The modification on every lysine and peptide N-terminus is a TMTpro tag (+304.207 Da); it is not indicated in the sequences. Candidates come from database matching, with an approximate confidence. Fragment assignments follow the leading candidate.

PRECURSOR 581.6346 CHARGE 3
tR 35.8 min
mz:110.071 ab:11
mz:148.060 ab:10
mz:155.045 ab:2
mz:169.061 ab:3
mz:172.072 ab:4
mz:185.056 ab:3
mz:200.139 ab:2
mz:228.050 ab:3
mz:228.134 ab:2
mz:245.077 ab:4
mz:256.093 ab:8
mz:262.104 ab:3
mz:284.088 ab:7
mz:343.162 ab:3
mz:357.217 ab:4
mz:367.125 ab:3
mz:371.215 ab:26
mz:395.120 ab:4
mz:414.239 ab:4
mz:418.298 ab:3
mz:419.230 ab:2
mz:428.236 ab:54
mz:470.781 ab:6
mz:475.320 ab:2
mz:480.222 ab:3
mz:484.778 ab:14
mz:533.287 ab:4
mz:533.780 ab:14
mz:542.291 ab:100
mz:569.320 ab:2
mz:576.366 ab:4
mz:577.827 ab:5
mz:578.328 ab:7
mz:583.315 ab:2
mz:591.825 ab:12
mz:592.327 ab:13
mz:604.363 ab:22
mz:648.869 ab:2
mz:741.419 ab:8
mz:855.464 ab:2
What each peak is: y1 +E (148.060), y2 +N (262.104), b1 +L (418.298), b2 +G (475.320), b3 +E (604.363), b4 +H (741.419), b4^2 (371.215), b5 +N (855.464), b5^2 (428.236), b6^2 +I (484.778), b7^2 +D (542.291), b8^2 +V (591.825), y2-17 (245.077), b5-18^2 (419.230), b7-18^2 (533.287), b7-17^2 (533.780), b8-17^2 (583.315), a3 (576.366), int GN (172.072), int NI-28 (200.139), int NI (228.134), int NID (343.162), int HNID (480.222), imm(H) (110.071), b8^2 13C (592.327)
Call: LGEHNIDVLEGNE 99%
Modified residues: only the fixed ones
Molecular formula: C68[13C]7H120N18[15N]2O27
Precursor error: +0.7 ppm
Bond coverage: 10 of 12
Protein match: Trypsin (P00761)
Species: Sus scrofa
Precursor neutral mass: 1741.882 Da
Residues the ladder does not order: L9-G11

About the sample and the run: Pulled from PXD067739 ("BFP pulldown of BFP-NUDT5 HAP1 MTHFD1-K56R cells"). Sample origin: Homo sapiens. The sample: strain: HAP1; material: cells; genotype: MTHFD1 K56R; extract: BFP pulldown. Cleaved with trypsin. Instrument = Orbitrap Fusion Lumos; fragmentation = HCD.